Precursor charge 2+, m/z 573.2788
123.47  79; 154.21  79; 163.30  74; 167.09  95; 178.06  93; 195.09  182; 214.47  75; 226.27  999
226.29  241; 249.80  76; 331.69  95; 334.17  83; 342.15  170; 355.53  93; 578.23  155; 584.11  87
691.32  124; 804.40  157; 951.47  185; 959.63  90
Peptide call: GHFILN(deam)GC(cam)AR
Chance of being right: 85%
Intensity explained: 33% | From protein: DNA-directed RNA polymerase subunit beta N-terminal section (rpoB1, Q8HTL6) | Position in protein: 223-232 | Observed mass: 1144.543 Da
Interpreted peaks: {"a2": 167.09, "b2": 195.09, "b3": 342.15, "y5": 578.23, "y6": 691.32, "y7": 804.40, "y8": 951.47}

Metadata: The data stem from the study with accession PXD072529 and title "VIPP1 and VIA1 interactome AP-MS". Species in the dataset: Synechocystis sp. PCC 6803 and Chlamydomonas reinhardtii. The study identifies interaction partners of the chloroplast protein VIA1 and the thylakoid remodelling factor VIPP1, using FLAG and anti-VIPP1 co-immunoprecipitation with mass spectrometry in Chlamydomonas reinhardtii under standard and high light, in wild type and via1 backgrounds, with bead-only or untagged controls. A FLAG IP of a tagged VIA1 ortholog in Synechocystis sp. PCC 6803 tests conservation. Sample details: extract: co-immunoprecipitation eluate, in-gel trypsin digest. Digestion: trypsin. How were the ions fragmented? By HCD.